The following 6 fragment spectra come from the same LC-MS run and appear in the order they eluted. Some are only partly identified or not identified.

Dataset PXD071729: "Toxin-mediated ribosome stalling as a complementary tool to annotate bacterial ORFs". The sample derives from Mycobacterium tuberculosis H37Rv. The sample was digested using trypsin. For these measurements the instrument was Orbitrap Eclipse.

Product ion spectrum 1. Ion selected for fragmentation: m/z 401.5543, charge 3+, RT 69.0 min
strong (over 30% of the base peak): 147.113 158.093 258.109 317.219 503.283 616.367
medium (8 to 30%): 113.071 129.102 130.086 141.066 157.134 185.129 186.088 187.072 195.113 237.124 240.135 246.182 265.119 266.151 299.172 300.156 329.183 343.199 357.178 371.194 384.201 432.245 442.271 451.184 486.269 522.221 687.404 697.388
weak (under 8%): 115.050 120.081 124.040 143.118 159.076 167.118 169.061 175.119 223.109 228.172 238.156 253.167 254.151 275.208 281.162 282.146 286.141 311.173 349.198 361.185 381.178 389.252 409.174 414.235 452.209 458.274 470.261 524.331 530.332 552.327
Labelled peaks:
| m/z | ion |
|---|---|
| 175.119 | y1 +R |
| 187.072 | b2 +EG |
| 300.156 | b3 +I |
| 357.178 | b4 +G |
| 470.261 | b5 +L |
| 158.093 | y1-17 |
| 169.061 | b2-18 |
| 282.146 | b3-18 |
| 159.076 | a2 |
| 329.183 | a4 |
Putative peptide: EGIGLRAMAQR as its M+1 isotope [95%]
PTMs: none | Protein match: Protein translocase subunit SecA 1 (secA1, P9WGP5) | Protein's organism: Mycobacterium tuberculosis | Precursor neutral mass: 1201.641 Da (M+1 peak)

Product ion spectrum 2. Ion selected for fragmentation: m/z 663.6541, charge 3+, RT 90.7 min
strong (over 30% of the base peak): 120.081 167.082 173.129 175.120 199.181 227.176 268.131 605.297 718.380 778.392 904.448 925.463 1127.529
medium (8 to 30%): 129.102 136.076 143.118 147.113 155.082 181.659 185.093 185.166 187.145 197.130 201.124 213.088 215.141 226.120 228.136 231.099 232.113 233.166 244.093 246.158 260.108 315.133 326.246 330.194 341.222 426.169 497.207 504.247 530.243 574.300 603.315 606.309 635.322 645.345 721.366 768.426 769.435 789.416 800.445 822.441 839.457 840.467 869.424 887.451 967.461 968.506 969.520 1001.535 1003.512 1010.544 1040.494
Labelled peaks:
| m/z | ion |
|---|---|
| 175.120 | y1 +R |
| 246.158 | y2 +A |
| 504.247 | y4 +EE |
| 605.297 | y5 +T |
| 718.380 | y6 +L |
| 789.416 | y7 +A |
| 904.448 | y8 +D |
| 1003.512 | y9 +V |
| 260.108 | b2 +C[Carbamidomethyl]V |
| 530.243 | b5 +VNG |
| 232.113 | a2 |
Putative peptide: C[Carbamidomethyl]VVNGPQETVDALTEEAR as its M+1 isotope [99%]
PTMs: carbamidomethylation on C1 | Protein match: Conserved alanine and glycine and valine rich protein (Rv2696c, I6XF31) | Protein's organism: Mycobacterium tuberculosis | Precursor neutral mass: 1987.940 Da (M+1 peak)

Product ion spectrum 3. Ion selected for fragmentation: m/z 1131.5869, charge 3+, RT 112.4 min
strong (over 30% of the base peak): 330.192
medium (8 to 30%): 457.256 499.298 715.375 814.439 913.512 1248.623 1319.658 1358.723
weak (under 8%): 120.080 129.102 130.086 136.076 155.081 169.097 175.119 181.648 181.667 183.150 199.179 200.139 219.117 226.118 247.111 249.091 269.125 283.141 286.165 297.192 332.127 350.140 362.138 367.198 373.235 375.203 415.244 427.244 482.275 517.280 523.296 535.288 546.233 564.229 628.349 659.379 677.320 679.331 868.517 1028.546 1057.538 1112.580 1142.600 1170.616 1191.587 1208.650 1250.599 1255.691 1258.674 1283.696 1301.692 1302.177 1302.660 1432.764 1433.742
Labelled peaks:
| m/z | ion |
|---|---|
| 175.119 | y1 +R |
| 499.298 | y5 |
| 628.349 | y6 +E |
| 715.375 | y7 +S |
| 814.439 | y8 +V |
| 913.512 | y9 +V |
| 457.256 | y9^2 |
| 1028.546 | y10 +D |
| 1191.587 | y11 +Y |
| 1248.623 | y12 +G |
| 1319.658 | y13 +A |
| 1432.764 | y14 +I |
| 1301.692 | y26^2 |
| 350.140 | b3 +TTM[Oxidation] |
| 564.229 | b5 +VD |
| 677.320 | b6 +I |
| 482.275 | y5-17 |
| 1142.600 | y23-17^2 |
| 332.127 | b3-18 |
| 546.233 | b5-18 |
| 226.118 | int PAG |
| 362.138 | int M[Oxidation]VD |
| 136.076 | Imm-Y |
Putative peptide: TTM[Oxidation]VDILSTLTRPDAGSAIIAGYDVVSEPAGVR as its M+1 isotope [90%]
PTMs: oxidation on M3 | Protein match: Doxorubicin resistance ATP-binding protein DrrA (drrA, P9WQL9) | Protein's organism: Mycobacterium tuberculosis | Precursor neutral mass: 3391.739 Da (M+1 peak)

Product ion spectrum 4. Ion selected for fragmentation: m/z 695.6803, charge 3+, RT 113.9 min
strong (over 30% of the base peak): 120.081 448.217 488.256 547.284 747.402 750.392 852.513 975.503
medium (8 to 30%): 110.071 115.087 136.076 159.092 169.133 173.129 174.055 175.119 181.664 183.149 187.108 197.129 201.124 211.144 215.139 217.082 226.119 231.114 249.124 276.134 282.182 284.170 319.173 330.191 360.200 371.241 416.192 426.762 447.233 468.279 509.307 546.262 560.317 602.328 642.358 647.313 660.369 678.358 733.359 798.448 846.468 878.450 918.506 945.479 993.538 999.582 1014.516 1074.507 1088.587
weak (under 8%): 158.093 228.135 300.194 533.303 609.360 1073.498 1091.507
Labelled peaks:
| m/z | ion |
|---|---|
| 175.119 | y1 +R |
| 319.173 | y3 +SG |
| 448.217 | y4 +E |
| 547.284 | y5 +V |
| 660.369 | y6 +L |
| 747.402 | y7 +S |
| 846.468 | y8 +V |
| 993.538 | y9 +F |
| 546.262 | b5 |
| 647.313 | b6 +T |
| 1091.507 | b10 |
| 158.093 | y1-17 |
| 642.358 | y6-18 |
| 1073.498 | b10-18 |
| 115.087 | a2 |
| 282.182 | int VSL-18 |
| 300.194 | int VSL |
| 120.081 | Imm-F |
| 1074.507 | b10-18+i |
Putative peptide: AAFQQTIDSEFVSLVESGR as its M+1 isotope [99%]
PTMs: none | Protein match: Multidomain regulatory protein Rv1364c (Rv1364c, P9WLZ7) | Protein's organism: Mycobacterium tuberculosis | Precursor neutral mass: 2084.019 Da (M+1 peak)

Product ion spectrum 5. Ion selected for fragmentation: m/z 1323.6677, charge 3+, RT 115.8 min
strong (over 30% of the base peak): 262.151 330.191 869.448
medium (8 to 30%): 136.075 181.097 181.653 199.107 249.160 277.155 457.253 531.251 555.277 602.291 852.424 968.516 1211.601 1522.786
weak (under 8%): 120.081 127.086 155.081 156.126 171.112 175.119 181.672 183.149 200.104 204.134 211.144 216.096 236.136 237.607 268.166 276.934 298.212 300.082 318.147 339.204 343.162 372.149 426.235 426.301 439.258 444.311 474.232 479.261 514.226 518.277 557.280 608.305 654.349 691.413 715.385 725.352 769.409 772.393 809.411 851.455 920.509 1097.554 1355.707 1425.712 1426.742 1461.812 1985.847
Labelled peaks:
| m/z | ion |
|---|---|
| 175.119 | y1 +R |
| 262.151 | y2 +S |
| 474.232 | y4 +PD |
| 531.251 | y5 +G |
| 602.291 | y6 +A |
| 772.393 | y8 +GL |
| 869.448 | y9 +P |
| 968.516 | y10 +V |
| 1097.554 | y11 +E |
| 1211.601 | y12 +N |
| 1522.786 | y15 +PTI |
| 277.155 | b2 +YL |
| 1355.707 | b11 |
| 514.226 | y5-17 |
| 852.424 | y9-17 |
| 769.409 | b13-18^2 |
| 249.160 | a2 |
| 127.086 | int GP-28 |
| 155.081 | int GP |
| 171.112 | int LG |
| 181.097 | int PT-18 |
| 183.149 | int PL-28 |
| 199.107 | int PT |
| 200.104 | int GAA |
| 211.144 | int PL |
| 268.166 | int GPL |
| 318.147 | int YGP |
| 339.204 | int PGLA |
| 343.162 | int NEV |
| 426.235 | int PTIN |
| 439.258 | int PLLD |
| 555.277 | int PTINE |
| 654.349 | int PTINEV |
| 120.081 | Imm-F |
| 136.075 | Imm-Y |
Putative peptide: YLYGPLLDKYESLGGAADSDLGFPTINEVPGLAGPDSR as its M+1 isotope [90%]
PTMs: none | Protein match: Possible conserved transmembrane alanine and glycine rich protein (Rv2721c, I6XF52) | Protein's organism: Mycobacterium tuberculosis | Precursor neutral mass: 3967.981 Da (M+1 peak)

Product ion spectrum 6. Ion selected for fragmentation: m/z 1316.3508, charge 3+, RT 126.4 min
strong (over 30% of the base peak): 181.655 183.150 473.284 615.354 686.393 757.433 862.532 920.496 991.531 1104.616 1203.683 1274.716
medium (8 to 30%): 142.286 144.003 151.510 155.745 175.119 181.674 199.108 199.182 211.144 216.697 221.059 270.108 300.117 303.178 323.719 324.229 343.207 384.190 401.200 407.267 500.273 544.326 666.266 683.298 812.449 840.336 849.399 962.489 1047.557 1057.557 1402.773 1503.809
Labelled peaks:
| m/z | ion |
|---|---|
| 175.119 | y1 +R |
| 303.178 | y2 +Q |
| 473.284 | y4 +GI |
| 544.326 | y5 +A |
| 615.354 | y6 +A |
| 686.393 | y7 +A |
| 757.433 | y8 +A |
| 920.496 | y9 +Y |
| 991.531 | y10 +A |
| 1104.616 | y11 +L |
| 1203.683 | y12 +V |
| 1274.716 | y13 +A |
| 1402.773 | y14 +Q |
| 1503.809 | y15 +T |
| 962.489 | b9 |
| 1057.557 | b10-18 |
| 199.182 | a2 |
| 183.150 | int PI-28 |
| 199.108 | int PT |
| 211.144 | int PI |
| 300.117 | int PSD |
| 324.229 | int PIL |
| 401.200 | int IGTE |
Putative peptide: IIGTEVEYGISSPSDPTAN[Deamidated]PILTSTQAVLAYAAAAGIQR [60%]; else IIGTEVEYGISSPSDPTANPILTSTQAVLAYAAAAGIQR as its M+1 isotope [30%]
The 1 Da shift has two readings: isotope or deamidation.
Protein match: Pup deamidase/depupylase (dop, P9WNU9) | Protein's organism: Mycobacterium tuberculosis | Precursor neutral mass: 3946.031 Da